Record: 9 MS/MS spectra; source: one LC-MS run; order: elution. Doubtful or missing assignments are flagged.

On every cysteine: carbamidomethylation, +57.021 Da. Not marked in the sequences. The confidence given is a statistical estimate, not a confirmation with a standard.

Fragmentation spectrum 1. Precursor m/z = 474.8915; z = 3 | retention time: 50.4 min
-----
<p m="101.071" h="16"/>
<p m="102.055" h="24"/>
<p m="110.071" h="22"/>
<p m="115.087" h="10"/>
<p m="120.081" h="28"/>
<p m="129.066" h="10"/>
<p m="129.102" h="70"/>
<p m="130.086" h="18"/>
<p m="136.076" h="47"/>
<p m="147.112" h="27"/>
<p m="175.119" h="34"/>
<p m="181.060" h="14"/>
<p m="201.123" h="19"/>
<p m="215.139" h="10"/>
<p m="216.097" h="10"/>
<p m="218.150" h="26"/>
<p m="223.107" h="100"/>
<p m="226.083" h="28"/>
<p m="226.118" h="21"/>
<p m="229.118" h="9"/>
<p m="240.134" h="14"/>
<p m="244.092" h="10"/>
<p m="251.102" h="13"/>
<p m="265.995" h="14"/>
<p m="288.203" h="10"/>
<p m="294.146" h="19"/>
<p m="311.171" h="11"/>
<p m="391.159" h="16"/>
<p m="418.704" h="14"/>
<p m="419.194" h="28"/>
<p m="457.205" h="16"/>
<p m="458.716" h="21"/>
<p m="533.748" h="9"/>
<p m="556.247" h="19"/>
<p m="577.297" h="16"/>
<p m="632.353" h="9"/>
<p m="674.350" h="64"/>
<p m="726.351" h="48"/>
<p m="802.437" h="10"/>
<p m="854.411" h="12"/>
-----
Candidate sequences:
- ENLDPQGLHEDR: 0.99
Interpreted peaks: y1 at 175.119 | y3 at 419.194 | y4 at 556.247 | y6 at 726.351 | y7 at 854.411 | y9++ at 533.748 | b2 at 244.092 | y7-H2O++ at 418.704 | b2-H2O at 226.083 | a1 at 102.055 | a2 at 216.097 | Imm-Q at 101.071 | Imm-H at 110.071

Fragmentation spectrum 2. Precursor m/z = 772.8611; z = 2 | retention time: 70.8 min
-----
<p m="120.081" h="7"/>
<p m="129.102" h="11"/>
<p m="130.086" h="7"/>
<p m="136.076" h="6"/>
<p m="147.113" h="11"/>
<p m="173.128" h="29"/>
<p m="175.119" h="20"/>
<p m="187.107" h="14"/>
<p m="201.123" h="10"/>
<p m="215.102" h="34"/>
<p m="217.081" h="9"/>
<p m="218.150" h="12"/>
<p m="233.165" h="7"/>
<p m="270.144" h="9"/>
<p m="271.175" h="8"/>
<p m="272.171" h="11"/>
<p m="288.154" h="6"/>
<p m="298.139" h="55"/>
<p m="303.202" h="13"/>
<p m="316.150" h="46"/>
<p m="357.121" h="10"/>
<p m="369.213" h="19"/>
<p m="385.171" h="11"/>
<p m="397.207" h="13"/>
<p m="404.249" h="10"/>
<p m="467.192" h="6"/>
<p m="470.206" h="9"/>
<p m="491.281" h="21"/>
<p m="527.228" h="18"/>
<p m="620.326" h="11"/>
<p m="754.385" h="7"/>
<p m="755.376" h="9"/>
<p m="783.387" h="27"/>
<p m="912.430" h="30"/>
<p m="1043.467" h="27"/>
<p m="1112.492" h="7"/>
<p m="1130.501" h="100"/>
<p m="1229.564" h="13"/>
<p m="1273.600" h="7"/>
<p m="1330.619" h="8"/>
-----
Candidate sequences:
- VDTVSMEYESSVAK: 0.99
Interpreted peaks: y1 at 147.113 | y2 at 218.150 | y4 at 404.249 | y5 at 491.281 | y6 at 620.326 | y7 at 783.387 | y8 at 912.430 | y9 at 1043.467 | y10 at 1130.501 | y11 at 1229.564 | y12 at 1330.619 | b2 at 215.102 | b3 at 316.150 | y1-H2O at 129.102 | y1-NH3 at 130.086 | y2-NH3 at 201.123 | y10-H2O at 1112.492 | b3-H2O at 298.139 | b4-H2O at 397.207 | a2 at 187.107 | a3 at 288.154 | int(DT) at 217.081 | Imm-Y at 136.076

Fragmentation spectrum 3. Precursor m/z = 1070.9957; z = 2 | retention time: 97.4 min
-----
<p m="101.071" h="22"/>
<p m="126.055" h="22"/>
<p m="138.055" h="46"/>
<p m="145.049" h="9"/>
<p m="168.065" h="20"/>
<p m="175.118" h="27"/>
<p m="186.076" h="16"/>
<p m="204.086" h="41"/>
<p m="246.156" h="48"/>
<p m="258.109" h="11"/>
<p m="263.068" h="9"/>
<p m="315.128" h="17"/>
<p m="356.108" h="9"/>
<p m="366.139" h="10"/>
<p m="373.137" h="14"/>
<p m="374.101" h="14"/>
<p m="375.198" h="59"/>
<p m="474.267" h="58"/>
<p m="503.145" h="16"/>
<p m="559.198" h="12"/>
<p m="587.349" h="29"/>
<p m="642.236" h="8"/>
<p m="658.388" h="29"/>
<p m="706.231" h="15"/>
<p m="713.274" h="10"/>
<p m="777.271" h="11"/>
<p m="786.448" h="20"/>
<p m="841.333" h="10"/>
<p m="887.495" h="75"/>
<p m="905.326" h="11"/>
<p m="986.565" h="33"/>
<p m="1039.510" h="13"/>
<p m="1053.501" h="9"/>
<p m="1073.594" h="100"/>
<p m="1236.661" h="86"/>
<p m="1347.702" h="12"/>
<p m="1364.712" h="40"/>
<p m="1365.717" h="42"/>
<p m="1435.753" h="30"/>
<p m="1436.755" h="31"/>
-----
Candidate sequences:
- ADQEDM[Oxidation]AQYSVTQAIVEAR: 0.99
Interpreted peaks: y1 at 175.118 | y2 at 246.156 | y3 at 375.198 | y4 at 474.267 | y5 at 587.349 | y6 at 658.388 | y7 at 786.448 | y8 at 887.495 | y9 at 986.565 | y10 at 1073.594 | y11 at 1236.661 | y12 at 1364.712 | y13 at 1435.753 | b3 at 315.128 | b5 at 559.198 | b6 at 706.231 | b7 at 777.271 | b8 at 905.326 | b6-CH4SO at 642.236 | b7-CH4SO at 713.274 | b8-CH4SO at 841.333 | int(QE) at 258.109 | int(DM[Oxidation]) at 263.068 | int(DQE) at 373.137 | Imm-Q at 101.071 | y12 M+1 at 1365.717 | y13 M+1 at 1436.755

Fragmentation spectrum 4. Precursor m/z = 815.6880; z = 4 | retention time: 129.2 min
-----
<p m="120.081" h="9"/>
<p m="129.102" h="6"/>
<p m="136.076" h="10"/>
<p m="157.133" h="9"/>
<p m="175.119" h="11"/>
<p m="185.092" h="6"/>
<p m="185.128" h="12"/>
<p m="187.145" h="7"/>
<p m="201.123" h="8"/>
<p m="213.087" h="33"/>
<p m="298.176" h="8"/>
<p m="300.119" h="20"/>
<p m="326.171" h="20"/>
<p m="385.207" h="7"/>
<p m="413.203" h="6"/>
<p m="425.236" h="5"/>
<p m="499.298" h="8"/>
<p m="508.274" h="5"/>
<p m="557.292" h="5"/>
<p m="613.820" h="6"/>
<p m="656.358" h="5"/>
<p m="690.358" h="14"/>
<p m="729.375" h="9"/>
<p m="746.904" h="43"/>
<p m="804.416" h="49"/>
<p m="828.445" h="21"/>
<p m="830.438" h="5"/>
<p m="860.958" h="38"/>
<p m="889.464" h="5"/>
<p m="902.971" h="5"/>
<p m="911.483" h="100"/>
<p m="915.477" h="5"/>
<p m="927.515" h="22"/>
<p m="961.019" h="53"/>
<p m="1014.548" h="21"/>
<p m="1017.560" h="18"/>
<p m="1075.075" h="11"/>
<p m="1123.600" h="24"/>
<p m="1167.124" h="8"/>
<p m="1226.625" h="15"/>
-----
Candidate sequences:
- IAEDKTAVVSPDIVTIDLNTFQFSRPVQR: 0.99
Interpreted peaks: y1 at 175.119 | y4 at 499.298 | y8 at 1017.560 | y11++ at 690.358 | y12++ at 746.904 | y13++ at 804.416 | y14++ at 860.958 | y15++ at 911.483 | y16++ at 961.019 | y18++ at 1075.075 | y19++ at 1123.600 | y20++ at 1167.124 | b2 at 185.128 | b5 at 557.292 | b7 at 729.375 | b8 at 828.445 | b9 at 927.515 | b10 at 1014.548 | b12 at 1226.625 | b12++ at 613.820 | y15-NH3++ at 902.971 | a2 at 157.133 | int(SP) at 185.092 | int(VT) at 201.123 | int(PD) at 213.087 | int(SPD) at 300.119 | int(PDI) at 326.171 | int(SPDI) at 413.203 | int(PDIV) at 425.236 | Imm-F at 120.081

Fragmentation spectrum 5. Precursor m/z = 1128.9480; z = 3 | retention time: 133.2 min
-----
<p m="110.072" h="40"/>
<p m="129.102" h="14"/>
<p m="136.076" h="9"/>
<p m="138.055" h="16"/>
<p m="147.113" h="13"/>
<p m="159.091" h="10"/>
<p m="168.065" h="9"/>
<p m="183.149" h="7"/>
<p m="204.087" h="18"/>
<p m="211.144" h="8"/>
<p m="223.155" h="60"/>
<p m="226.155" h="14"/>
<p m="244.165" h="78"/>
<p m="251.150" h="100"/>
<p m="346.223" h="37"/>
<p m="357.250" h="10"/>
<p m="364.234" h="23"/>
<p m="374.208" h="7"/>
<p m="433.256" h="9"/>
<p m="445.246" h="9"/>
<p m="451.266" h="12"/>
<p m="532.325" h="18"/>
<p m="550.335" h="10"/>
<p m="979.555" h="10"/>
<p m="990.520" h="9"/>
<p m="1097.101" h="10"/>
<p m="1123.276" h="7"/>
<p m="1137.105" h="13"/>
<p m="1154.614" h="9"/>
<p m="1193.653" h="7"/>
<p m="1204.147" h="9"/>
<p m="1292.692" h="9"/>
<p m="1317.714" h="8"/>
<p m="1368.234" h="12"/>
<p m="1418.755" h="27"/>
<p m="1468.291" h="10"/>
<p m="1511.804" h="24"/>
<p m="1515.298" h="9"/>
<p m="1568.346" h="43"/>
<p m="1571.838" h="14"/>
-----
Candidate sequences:
- HLLSVTTNLVDVAWGSERPPVPSQPIYALPK: 0.90
Interpreted peaks: y1 at 147.113 | y2 at 244.165 | y3 at 357.250 | b2 at 251.150 | b3 at 364.234 | b4 at 451.266 | b5 at 550.335 | b9 at 979.555 | b11 at 1193.653 | y1-H2O at 129.102 | y2-H2O at 226.155 | b3-H2O at 346.223 | b4-H2O at 433.256 | b5-H2O at 532.325 | a2 at 223.155 | parent-NH3+++ at 1123.276 | int(PI-CO) at 183.149 | int(PI) at 211.144 | int(PIY) at 374.208 | int(PIYA) at 445.246 | Imm-H at 110.072 | Imm-Y at 136.076 | Imm-W at 159.091

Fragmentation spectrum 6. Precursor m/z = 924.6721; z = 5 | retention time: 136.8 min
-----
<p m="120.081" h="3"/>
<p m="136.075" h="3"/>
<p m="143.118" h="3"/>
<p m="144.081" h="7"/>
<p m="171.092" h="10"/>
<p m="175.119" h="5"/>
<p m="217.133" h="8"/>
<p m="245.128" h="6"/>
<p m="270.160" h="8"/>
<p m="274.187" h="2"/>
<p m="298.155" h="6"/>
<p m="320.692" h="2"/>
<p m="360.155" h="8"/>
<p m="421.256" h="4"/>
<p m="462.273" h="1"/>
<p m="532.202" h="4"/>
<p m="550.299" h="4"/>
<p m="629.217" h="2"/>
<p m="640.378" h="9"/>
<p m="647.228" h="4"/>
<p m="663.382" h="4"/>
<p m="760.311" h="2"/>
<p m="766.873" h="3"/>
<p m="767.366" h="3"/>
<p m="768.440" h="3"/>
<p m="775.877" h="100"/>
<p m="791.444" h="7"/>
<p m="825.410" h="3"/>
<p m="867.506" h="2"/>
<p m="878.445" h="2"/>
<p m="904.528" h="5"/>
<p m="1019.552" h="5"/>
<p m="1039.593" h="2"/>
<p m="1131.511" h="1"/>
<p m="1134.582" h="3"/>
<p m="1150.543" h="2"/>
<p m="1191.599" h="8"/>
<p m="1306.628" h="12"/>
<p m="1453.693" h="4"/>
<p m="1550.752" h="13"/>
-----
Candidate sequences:
- GLSSYLHTYQYSNTVYLDLWEHLQKAVNQQTAVQPPATVR: 0.60
Interpreted peaks: y1 at 175.119 | y2 at 274.187 | y6 at 640.378 | y6++ at 320.692 | y7 at 768.440 | y8 at 867.506 | y10 at 1039.593 | b10 at 1150.543 | a2 at 143.118 | Imm-Y at 136.075

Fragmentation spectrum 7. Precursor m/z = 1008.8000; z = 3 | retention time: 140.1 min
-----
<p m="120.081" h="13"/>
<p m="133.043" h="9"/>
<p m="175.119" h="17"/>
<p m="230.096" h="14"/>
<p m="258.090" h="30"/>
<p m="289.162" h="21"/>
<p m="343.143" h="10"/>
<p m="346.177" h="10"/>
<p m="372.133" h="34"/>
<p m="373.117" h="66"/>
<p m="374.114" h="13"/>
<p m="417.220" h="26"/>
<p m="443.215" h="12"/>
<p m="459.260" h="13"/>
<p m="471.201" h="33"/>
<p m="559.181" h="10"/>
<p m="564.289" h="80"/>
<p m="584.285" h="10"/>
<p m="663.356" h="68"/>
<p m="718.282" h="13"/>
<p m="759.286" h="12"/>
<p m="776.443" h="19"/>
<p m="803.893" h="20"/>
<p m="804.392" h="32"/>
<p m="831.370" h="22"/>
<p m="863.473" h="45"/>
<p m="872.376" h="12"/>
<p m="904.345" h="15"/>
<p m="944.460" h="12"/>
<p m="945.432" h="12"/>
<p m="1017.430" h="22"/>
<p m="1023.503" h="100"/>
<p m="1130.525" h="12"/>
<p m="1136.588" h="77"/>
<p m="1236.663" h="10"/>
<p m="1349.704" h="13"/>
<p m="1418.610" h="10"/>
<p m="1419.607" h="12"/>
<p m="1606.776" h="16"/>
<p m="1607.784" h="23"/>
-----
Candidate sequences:
- GEPCDPTFILGCAPCNVICSIVFQNR: 0.99
Interpreted peaks: y1 at 175.119 | y2 at 289.162 | y3 at 417.220 | y4 at 564.289 | y5 at 663.356 | y6 at 776.443 | y7 at 863.473 | y8 at 1023.503 | y9 at 1136.588 | y11 at 1349.704 | y13 at 1606.776 | y13++ at 803.893 | b5 at 559.181 | b8 at 904.345 | b9 at 1017.430 | b10 at 1130.525 | b13 at 1418.610 | int(PC-CO) at 230.096 | int(PC) at 258.090 | int(PTF) at 346.177 | int(PCN) at 372.133 | int(PCD) at 373.117 | int(PTFI) at 459.260 | int(PCNV) at 471.201 | int(PCNVI) at 584.285 | int(PCDPTF) at 718.282 | Imm-F at 120.081 | Imm-C(cam) at 133.043 | y13++ M+1 at 804.392 | b13 M+1 at 1419.607 | y13 M+1 at 1607.784

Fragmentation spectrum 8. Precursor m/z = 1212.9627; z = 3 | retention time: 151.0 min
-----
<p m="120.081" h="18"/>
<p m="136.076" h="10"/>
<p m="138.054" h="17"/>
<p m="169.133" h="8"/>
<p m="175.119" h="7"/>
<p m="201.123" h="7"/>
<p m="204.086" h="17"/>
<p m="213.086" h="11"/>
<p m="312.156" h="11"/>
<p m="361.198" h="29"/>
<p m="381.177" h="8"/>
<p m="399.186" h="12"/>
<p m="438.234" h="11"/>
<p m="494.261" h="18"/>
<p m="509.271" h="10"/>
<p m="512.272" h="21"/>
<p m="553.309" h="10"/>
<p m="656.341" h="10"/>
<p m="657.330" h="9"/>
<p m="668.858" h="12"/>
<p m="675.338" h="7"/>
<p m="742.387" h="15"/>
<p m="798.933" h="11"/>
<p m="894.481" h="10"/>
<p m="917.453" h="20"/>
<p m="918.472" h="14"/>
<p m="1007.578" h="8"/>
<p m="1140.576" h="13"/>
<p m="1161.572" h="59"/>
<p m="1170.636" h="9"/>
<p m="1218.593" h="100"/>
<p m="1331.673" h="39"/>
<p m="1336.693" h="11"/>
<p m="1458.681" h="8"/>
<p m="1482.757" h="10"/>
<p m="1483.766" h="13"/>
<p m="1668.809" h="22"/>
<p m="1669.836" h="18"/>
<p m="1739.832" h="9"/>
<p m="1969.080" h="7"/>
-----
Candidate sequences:
- ETVSLYPFQIHSIALSTFASLIGPFGGFFASGFK: 0.60
Interpreted peaks: y4 at 438.234 | y5 at 509.271 | y6 at 656.341 | y9 at 917.453 | y11 at 1161.572 | y12 at 1218.593 | y13 at 1331.673 | y13-H2O++ at 657.330 | b2-H2O at 213.086 | b3-H2O at 312.156 | b4-H2O at 399.186 | b5-H2O at 512.272 | b6-H2O at 675.338 | b28-NH3++ at 1482.757 | int(TV) at 201.123 | Imm-F at 120.081 | Imm-Y at 136.076

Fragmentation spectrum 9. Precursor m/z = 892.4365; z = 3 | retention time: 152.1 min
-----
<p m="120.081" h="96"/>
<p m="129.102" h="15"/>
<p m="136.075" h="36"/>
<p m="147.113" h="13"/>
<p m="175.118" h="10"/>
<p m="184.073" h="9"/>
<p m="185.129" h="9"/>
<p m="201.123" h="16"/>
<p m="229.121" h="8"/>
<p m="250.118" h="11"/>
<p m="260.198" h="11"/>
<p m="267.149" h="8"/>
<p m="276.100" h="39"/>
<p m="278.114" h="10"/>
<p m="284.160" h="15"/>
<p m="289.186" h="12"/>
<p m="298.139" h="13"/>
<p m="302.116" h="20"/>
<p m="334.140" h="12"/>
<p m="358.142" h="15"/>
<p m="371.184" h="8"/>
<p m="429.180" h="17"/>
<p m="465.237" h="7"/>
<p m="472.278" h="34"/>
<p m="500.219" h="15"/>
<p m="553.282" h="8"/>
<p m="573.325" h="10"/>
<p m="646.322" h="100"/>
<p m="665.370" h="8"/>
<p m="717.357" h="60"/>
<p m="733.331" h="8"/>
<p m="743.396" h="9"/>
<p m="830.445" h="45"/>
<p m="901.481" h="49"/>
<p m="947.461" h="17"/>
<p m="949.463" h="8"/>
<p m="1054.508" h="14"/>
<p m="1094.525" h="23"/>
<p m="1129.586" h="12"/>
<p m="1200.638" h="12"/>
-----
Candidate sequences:
- DSLSFEDFLDLLSVFSDTATPDIK: 0.90
Interpreted peaks: y1 at 147.113 | y2 at 260.198 | y4 at 472.278 | y5 at 573.325 | y9 at 947.461 | y10 at 1094.525 | y1-H2O at 129.102 | y9-H2O++ at 465.237 | y19-H2O++ at 1054.508 | b3-H2O at 298.139 | Imm-F at 120.081

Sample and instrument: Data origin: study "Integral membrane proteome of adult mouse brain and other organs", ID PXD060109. Sample from Mus musculus. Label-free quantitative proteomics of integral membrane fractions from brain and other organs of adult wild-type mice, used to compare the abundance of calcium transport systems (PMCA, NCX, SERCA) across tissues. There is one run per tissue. Experimental condition: genotype: wild type; material: intestine; extract: integral membrane fraction (carbonate-extracted); time: adult. Protease: trypsin.